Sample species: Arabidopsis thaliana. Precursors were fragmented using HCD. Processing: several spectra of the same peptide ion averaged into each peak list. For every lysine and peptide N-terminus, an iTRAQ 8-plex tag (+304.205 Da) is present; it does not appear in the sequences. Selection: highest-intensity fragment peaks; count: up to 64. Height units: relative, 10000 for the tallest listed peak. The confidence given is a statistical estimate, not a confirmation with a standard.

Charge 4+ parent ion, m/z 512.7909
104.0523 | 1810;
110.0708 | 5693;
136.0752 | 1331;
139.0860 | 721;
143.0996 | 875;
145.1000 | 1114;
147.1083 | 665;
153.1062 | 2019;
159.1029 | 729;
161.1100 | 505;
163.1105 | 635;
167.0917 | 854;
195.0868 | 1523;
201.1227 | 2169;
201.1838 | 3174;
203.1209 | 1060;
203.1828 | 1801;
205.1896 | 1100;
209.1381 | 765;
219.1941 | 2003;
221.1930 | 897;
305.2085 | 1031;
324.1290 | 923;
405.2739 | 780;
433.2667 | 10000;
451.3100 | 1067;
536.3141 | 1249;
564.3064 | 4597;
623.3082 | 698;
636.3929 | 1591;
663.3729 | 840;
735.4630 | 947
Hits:
#1 QMVVDIEGHVNKA, 90%
Share of listed intensity explained: 58%; Order taken from the database: V4-H9, N11-A13
Peak labels:
433.27,b1
110.07,Imm-H
564.31,b2
104.05,Imm-M
636.39,y3
195.09,internal GH
536.31,a2
305.21,cleaved tag
735.46,y4
324.13,internal EGH
167.09,internal GH-CO
663.37,b3
405.27,a1